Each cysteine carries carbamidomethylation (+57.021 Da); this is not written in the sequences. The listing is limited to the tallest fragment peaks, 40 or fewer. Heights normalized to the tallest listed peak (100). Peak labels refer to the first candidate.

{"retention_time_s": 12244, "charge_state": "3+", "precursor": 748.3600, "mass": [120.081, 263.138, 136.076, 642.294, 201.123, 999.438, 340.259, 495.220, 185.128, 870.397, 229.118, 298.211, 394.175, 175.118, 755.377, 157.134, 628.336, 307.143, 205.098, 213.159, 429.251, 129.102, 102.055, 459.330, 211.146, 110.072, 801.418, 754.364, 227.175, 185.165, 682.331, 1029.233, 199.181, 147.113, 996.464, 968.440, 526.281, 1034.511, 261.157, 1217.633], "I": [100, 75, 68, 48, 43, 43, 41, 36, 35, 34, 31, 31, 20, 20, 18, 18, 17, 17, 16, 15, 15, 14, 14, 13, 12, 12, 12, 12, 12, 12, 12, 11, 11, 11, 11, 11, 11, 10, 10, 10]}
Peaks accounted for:
  147.11 y_1 +K
  307.14 y_2 +C
  394.18 y_3 +S
  495.22 y_4 +T
  642.29 y_5 +F
  755.38 y_6 +I
  870.40 y_7 +D
  999.44 y_8 +E
  185.13 b_2 +LA
  298.21 b_3 +L
  429.25 b_4 +M
  129.10 y_1-H2O
  157.13 a_2
  185.17 internal-LV-CO
  201.12 internal-LN[+0.9840]-CO
  213.16 internal-LV
  229.12 internal-LN[+0.9840]
  261.16 internal-IF
  102.06 Imm-E
  120.08 Imm-F
ID: LALMLN[+0.9840]DMELVEDIFTSCK
Probability: 0.95
Next best: -
Mods: deamidation on N6; Chemical formula: C97H159N21O33S3; Calculated mass: 2242.0571 Da; Error: +0.5 ppm; Protein: 26S proteasome non-ATPase regulatory subunit 2 (PSMD2, Q13200); Location: 268-286; Taxon: Homo sapiens; Neutral mass: 2242.058 Da

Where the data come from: The sample was obtained from Homo sapiens. Proteins were cut into peptides with trypsin. Fragmentation was carried out by HCD.